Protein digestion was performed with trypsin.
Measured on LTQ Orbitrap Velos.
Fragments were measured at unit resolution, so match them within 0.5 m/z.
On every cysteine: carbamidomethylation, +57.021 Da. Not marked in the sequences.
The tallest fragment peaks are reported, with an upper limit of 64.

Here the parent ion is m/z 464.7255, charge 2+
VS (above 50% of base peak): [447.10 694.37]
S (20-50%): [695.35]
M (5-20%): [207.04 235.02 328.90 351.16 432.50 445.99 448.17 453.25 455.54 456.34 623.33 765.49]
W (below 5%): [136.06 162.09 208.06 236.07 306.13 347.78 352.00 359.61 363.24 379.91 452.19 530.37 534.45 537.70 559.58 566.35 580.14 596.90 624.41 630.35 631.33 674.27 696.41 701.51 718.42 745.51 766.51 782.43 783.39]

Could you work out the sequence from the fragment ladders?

The precursor's neutral mass is 927.436 Da, given m/z 464.7255 and charge 2+.

The y ladder begins at 19.018 (water plus a proton) and is read from the C-terminus:
y? 363.24: +344.22 = a stretch of undetermined residues
y? 623.33: +260.09 = tentatively E + M, or F + L/I, or L/I + M(+15.99), or P + Y, order unknown
y? 694.37: +71.04 = A
y? 765.49: +71.12 = A
Last y ion to MH+: 162.95 = Y

In the b series, reading runs from the N-terminus and begins at a proton (1.007):
b2 235.02: +234.01 = tentatively A + Y, or F + S, or H + P, or M(+15.99) + S, order unknown
b3 306.13: +71.11 = A
b4 453.25: +147.12 = tentatively F, or M(+15.99)
b5 566.35: +113.10 = L/I
Gap between the last b ion and the whole peptide (MH+, less water): 344.08 = a stretch of undetermined residues

The steps fix YAA(147.12 Da)L(344.22 Da), where a mass stands for residues that they leave open. Any L could be I.

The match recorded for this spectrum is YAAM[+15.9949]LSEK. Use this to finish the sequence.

The gap of 147.12 is M[+15.9949], calculated 147.035.
The gap of 344.22 is SEK, calculated 344.170.
Total: 927.437 Da calculated, 927.436 Da from the precursor.

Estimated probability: 0.99
Fragment ions: 694.37 y6+; 695.35 y6+ 13C; 207.04 a2+; 235.02 b2+; 765.49 y7+; 455.54 precursor-H2O++; 623.33 y5+; 453.25 b4+; 347.78 y6++; 363.24 y3+; 766.51 y7+ 13C; 566.35 b5+; 306.13 b3+; 624.41 y5+ 13C